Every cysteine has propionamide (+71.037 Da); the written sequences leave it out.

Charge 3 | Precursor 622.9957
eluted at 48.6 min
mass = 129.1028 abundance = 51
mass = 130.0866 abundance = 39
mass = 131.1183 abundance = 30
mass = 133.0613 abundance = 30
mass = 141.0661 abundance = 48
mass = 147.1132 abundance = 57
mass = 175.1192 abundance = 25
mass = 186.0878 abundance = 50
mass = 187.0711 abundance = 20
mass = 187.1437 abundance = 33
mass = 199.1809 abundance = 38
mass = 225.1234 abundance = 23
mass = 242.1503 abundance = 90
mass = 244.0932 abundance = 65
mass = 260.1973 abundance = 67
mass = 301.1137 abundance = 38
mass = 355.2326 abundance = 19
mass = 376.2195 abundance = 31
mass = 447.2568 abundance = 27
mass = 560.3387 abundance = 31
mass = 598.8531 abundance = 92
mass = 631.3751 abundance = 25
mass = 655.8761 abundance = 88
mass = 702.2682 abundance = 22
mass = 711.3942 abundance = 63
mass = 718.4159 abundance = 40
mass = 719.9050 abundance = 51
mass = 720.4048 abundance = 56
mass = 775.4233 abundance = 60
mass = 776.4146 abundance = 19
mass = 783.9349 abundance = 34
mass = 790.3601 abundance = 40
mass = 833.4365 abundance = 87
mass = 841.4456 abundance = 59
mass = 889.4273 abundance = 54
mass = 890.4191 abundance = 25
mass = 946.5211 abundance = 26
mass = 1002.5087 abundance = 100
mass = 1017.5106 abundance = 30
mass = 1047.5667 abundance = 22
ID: GGADQQNPVDRNLLELK 90%
Molecular formula: C78H131N25O28 | Cleavages seen: 7 of 16 | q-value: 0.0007 | Source protein: Lysophosphatidic acid phosphatase type 6 (ACP6, A6H757) | Organism: Bos taurus | Precursor neutral mass: 1865.965 Da | Peptide ends: one end was not made by the enzyme | Order not shown by the fragments: G1-A3, P8-E15
Fragment matches: 129.1028 = y1-18 | 130.0866 = y1-17 | 147.1132 = y1 | 186.0878 = b3 | 244.0932 = GAD internal | 260.1973 = y2 | 301.1137 = b4 | 598.8531 = y10^2+ | 655.8761 = y11^2+ | 711.3942 = y12-17^2+ | 719.9050 = y12^2+ | 720.4048 = y12^2+ isotope | 775.4233 = y13-17^2+ | 783.9349 = y13^2+ | 841.4456 = y14^2+

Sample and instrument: The sample under study is from Bos taurus. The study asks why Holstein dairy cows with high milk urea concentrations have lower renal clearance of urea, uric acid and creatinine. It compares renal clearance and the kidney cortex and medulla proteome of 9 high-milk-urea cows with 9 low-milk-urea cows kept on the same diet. Conditions of this sample: strain: German Holstein; material: kidney cortex and medulla; medium: total mixed ration, 15% crude protein. The proteins were cleaved with trypsin. Instrument = Q Exactive HF.